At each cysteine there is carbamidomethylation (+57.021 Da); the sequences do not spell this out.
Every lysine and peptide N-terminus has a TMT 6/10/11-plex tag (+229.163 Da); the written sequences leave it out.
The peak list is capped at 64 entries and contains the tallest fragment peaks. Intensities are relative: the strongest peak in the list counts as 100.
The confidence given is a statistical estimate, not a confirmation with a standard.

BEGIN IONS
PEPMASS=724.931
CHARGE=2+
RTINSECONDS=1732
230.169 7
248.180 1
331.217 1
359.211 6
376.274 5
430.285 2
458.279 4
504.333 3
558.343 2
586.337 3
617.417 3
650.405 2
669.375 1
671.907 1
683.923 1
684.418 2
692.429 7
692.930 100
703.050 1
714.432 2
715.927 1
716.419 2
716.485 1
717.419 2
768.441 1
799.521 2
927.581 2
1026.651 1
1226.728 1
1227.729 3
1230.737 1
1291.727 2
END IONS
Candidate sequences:
  EVQM[Oxidation]VLQK, almost certain
Modified residues: oxidation on M4 | Calculated mass: 1447.8474 Da | Explained intensity: 84% | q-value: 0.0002
Marked peaks: y1 (376.274) | y2 (504.333) | y3 (617.417) | y4 (716.485) | b1 (359.211) | b2 (458.279) | b3 (586.337) | y5-CH4SO (799.521) | y6-CH4SO (927.581) | y7-CH4SO (1026.651) | b4-CH4SO (669.375) | b5-CH4SO (768.441) | a1 (331.217) | a2 (430.285) | a3 (558.343) | p-CH4SO++ (692.930) | p-H2O++ (715.927) | p-NH3++ (716.419) | whole tag (230.169)

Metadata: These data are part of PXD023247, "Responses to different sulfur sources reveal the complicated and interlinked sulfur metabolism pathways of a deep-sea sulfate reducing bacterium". The origin of the sample is Oceanidesulfovibrio marinus. Conditions of this sample: run type: fraction series; strain: CS1; material: cells. The protein sample was treated with trypsin for digestion. Fragmentation by HCD; spectra measured on Q Exactive Plus.